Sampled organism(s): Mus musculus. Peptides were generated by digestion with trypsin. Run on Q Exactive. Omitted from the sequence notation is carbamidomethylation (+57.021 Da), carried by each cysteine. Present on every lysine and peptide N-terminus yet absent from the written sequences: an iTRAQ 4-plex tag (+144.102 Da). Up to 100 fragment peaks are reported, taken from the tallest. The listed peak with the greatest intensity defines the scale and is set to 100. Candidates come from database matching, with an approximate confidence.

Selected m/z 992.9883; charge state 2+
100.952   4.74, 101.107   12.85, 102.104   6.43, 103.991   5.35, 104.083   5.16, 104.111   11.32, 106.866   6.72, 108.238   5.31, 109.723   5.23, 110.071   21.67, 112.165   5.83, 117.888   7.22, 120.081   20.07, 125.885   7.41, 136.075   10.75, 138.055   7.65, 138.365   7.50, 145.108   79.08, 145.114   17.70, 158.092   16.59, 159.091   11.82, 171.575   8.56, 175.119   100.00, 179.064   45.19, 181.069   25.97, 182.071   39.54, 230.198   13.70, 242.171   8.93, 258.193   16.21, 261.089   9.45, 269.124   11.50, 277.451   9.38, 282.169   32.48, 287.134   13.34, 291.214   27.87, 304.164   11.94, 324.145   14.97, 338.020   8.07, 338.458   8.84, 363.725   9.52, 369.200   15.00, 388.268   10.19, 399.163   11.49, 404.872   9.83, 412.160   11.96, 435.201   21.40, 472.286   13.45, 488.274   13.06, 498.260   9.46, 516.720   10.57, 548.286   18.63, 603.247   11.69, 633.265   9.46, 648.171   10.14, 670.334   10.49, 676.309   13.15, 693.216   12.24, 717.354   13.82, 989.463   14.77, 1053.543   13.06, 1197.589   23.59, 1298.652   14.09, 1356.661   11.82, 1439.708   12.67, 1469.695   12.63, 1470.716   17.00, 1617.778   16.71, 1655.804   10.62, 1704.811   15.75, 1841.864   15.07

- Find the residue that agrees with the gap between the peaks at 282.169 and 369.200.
  A gap of 87.031 fits serine (S), residue mass 87.032.

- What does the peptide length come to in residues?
  It contains 18 residues.

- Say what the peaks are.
  y1+ at 175.119, y2+ at 304.164, y3+ at 435.201, y4+ at 548.286, y9+ at 1053.543, y11+ at 1197.589, y12+ at 1298.652, y15+ at 1469.695, b1+ at 282.169, b2+ at 369.200, b10+ at 989.463, y1-NH3+ at 158.092, y2-NH3+ at 287.134, b3-H2O+ at 498.260, a3+ at 488.274, H immonium at 110.071, F immonium at 120.081, intact tag at 145.108

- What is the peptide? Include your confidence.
  HSFGGGTGSGFTSLLMER, probability 0.99

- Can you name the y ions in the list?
  y1, y2, y3, y4, y9, y11, y12 and y15.

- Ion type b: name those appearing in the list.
  b1, b2 and b10.

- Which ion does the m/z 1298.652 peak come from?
  Ion: y12+. m/z: 1298.652. Corresponds to the last 12 residues (TGSGFTSLLMER), charge 1+.

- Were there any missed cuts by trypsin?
  None.